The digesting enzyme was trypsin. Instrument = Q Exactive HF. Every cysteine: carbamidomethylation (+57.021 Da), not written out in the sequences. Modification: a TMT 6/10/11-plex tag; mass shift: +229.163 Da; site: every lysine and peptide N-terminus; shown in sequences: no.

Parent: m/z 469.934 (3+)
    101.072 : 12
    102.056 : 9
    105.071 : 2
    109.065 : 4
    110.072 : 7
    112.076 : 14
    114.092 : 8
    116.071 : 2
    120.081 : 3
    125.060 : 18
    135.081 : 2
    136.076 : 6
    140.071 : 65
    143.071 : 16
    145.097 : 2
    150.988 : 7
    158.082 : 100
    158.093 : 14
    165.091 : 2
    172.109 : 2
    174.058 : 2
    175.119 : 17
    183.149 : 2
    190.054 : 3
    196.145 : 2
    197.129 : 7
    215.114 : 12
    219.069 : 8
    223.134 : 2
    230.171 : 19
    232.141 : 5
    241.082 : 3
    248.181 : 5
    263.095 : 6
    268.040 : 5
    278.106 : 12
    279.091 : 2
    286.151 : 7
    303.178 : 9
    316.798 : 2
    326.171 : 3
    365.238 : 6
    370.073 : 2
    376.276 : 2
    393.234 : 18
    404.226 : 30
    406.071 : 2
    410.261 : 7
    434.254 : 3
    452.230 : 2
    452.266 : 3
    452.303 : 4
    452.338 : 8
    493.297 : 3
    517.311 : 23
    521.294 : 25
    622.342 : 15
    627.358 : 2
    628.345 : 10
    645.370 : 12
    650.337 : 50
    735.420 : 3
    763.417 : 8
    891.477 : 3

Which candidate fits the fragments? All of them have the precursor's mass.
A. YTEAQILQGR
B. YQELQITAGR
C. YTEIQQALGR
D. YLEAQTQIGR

Option B, YQELQITAGR. The matched b and y ions number 3 for A, 11 for B, 3 for C and 3 for D.

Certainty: very strong
Explained peaks: 650.34 b3 | 404.23 y4 | 521.29 b2 | 517.31 y5 | 230.17 intact tag | 393.23 b1 | 175.12 y1 | 622.34 a3 | 158.09 y1-NH3 | 645.37 y6 | 101.07 immonium Q | 215.11 y2-NH3 | 628.35 y6-NH3 | 102.06 immonium E | 303.18 y3 | 763.42 b4 | 286.15 y3-NH3 | 365.24 a1 | 136.08 immonium Y | 232.14 y2 | 891.48 b5 | 493.30 a2 | 735.42 a4 | 627.36 y6-H2O